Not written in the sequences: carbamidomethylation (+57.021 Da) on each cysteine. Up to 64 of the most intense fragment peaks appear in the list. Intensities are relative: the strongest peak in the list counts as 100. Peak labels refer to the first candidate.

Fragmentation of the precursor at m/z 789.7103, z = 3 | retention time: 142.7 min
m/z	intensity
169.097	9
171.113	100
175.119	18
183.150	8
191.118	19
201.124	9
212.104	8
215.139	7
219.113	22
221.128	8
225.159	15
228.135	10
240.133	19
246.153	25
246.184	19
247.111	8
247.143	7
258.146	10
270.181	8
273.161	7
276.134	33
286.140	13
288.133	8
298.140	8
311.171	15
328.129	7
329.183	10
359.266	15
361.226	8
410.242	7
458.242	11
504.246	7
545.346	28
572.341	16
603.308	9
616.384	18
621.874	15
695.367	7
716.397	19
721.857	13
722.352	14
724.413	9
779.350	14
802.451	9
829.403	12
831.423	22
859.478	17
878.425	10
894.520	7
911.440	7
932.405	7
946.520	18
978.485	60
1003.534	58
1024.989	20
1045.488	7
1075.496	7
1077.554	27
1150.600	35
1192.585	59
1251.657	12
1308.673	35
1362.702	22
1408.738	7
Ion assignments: y1 +R (175.119), y7 (779.350), y8 +V (878.425), y9-H2O++ (504.246), b15-H2O++ (829.403)
Best match: DM[Oxidation]ITHILDTASQFVSLSDSDR
Probability: 0.60
Could also be: -
Precursor neutral mass: 2366.109 Da
Another precursor seems to contribute: VAVGTFGSGWAWLVK [z=2] - b2 (171.113), b3 (270.181), y3 (359.266), y4 (545.346), y5 (616.384), y7 (859.478), y8 (946.520), y9 (1003.534), y10 (1150.600), y11 (1251.657), y12 (1308.673)

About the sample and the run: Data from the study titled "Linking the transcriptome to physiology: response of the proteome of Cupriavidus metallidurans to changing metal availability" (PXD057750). The material is from Cupriavidus metallidurans CH34. Sample details: medium: Tris-buffered mineral salt medium with sodium gluconate. Proteolytic enzyme: trypsin. MS2 spectra: HCD, acquired on Orbitrap Exploris 480.